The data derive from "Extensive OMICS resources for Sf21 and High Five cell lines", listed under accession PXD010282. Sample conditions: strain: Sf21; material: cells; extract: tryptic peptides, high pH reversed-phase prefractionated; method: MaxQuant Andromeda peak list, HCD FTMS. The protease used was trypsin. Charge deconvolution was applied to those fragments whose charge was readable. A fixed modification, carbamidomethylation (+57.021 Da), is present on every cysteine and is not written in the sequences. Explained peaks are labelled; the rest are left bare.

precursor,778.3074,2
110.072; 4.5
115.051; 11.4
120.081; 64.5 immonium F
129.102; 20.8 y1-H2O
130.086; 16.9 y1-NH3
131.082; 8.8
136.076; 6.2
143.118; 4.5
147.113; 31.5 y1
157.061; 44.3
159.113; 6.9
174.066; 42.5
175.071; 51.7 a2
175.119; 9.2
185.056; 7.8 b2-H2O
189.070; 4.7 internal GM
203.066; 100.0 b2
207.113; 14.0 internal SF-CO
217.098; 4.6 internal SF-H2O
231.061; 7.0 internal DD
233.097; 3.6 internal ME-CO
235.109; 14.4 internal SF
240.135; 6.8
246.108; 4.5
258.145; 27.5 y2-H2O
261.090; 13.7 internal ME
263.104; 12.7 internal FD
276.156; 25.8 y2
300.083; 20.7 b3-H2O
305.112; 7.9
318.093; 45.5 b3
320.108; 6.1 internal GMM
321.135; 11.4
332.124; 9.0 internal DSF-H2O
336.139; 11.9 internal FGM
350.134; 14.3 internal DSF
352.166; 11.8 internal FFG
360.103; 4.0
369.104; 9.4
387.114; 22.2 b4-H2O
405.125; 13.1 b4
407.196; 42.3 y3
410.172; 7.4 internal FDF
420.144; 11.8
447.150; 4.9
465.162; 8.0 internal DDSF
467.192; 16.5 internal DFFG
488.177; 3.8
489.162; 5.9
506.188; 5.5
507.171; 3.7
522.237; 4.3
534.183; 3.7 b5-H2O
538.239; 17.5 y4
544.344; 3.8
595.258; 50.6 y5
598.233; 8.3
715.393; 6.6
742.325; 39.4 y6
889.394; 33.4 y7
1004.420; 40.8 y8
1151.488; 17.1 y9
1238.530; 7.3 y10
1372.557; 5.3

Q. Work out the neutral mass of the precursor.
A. Neutral mass: 1554.600 Da; formula: (m/z − 1.00728) × 2.

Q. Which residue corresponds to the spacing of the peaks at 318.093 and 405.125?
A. Observed difference: 87.032. Matching residue: serine (S). Residue mass: 87.032.

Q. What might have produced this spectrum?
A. SDDSFDFFGMMEK - 99%

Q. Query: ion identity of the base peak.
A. m/z 203.066 is labelled b2, which refers to the first 2 residues (SD), charge 1+.